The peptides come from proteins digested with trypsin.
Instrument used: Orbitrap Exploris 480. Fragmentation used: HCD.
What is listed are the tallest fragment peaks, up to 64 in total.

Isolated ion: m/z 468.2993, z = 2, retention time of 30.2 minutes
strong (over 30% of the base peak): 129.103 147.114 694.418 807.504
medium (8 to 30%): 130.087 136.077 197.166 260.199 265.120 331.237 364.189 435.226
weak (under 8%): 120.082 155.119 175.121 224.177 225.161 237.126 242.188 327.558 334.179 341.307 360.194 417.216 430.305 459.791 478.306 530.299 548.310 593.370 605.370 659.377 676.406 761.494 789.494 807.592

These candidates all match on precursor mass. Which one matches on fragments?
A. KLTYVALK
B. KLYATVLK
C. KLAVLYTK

The answer is A. Count the b and y ions that match: 11 for A, 7 for B and 5 for C.

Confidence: high
Identified fragments:
147.114  y_1 +K
260.199  y_2 +L
331.237  y_3 +A
430.305  y_4 +V
593.370  y_5 +Y
694.418  y_6 +T
807.504  y_7 +L
242.188  b_2 +KL
605.370  b_5 +TYV
676.406  b_6 +A
789.494  b_7 +L
129.103  y_1-H2O
130.087  y_1-NH3
224.177  b_2-H2O
225.161  b_2-NH3
659.377  b_6-NH3
761.494  a_7
459.791  precursor-NH3^2
237.126  int. TY-CO
265.120  int. TY
334.179  int. YVA
364.189  int. TYV
435.226  int. TYVA
136.077  Y immonium